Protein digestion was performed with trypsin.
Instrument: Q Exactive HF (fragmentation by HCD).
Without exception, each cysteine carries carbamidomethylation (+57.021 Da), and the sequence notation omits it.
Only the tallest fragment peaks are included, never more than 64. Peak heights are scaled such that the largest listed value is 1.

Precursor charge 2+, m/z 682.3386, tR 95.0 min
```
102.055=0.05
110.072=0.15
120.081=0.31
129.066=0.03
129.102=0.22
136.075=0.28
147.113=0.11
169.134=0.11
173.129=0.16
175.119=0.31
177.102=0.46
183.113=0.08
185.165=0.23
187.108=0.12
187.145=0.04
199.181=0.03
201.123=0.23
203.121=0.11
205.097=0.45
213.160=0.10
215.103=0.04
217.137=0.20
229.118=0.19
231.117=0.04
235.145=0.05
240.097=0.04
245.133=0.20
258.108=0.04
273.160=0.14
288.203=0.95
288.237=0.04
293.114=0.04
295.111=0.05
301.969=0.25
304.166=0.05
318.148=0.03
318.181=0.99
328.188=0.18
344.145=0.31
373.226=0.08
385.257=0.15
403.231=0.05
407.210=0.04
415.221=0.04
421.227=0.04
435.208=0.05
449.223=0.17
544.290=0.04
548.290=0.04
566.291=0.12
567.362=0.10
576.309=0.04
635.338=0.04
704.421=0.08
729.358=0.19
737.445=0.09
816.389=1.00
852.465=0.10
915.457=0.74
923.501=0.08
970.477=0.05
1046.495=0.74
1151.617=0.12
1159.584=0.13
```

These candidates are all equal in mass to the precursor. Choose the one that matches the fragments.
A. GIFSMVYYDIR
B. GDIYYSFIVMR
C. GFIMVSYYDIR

(C)
Matched b and y ion counts: 7 for A, 1 for B and 13 for C.

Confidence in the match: very high, 99%
Fragment assignments: 175.119 y1, 288.203 y2, 403.231 y3, 566.291 y4, 729.358 y5, 816.389 y6, 915.457 y7, 1046.495 y8, 1159.584 y9, 205.097 b2, 318.181 b3, 449.223 b4, 548.290 b5, 177.102 a2, 421.227 a4, 187.108 int. VS, 201.123 int. DI-28, 203.121 int. MV-28, 217.137 int. IM-28, 229.118 int. DI, 231.117 int. MV, 245.133 int. IM, 318.148 int. MVS, 120.081 immonium F, 136.075 immonium Y